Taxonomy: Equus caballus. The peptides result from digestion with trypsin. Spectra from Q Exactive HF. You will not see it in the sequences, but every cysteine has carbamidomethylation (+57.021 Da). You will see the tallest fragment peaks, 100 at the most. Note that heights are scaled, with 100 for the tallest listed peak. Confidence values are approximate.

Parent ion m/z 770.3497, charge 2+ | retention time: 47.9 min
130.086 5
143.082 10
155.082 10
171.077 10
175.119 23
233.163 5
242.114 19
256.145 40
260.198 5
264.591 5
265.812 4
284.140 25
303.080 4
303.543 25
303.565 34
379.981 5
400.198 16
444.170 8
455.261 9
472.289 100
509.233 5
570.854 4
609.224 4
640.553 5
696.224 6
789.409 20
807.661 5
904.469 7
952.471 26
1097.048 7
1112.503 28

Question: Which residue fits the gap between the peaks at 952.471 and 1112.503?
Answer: With a residue mass of 160.031, cysteine (C) with carbamidomethylation matches the gap of 160.032.

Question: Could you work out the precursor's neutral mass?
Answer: A neutral mass of 1538.685 Da follows from (m/z − 1.00728) × 2.

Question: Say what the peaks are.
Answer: 175.119 -> y1 +R, 472.289 -> y4 +PTV, 789.409 -> y7 +TTD, 952.471 -> y8 +Y, 1112.503 -> y9 +C, 242.114 -> b3 +SGP, 455.261 -> y4-NH3, 155.082 -> internal GP, 256.145 -> internal PW-CO, 284.140 -> internal PW, 444.170 -> internal PWC

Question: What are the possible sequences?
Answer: SGPWCYTTDPTVR (99%)

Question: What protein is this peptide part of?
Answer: Prothrombin (F2, F7BFJ1), residues 166 to 178.

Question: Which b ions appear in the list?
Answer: b3.

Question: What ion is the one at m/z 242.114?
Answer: The ion at m/z 242.114 is b3, corresponding to the first 3 residues (SGP), charge 1+.

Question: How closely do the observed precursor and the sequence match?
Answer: From the calculated m/z, 770.3485, an error of +1.6 ppm follows.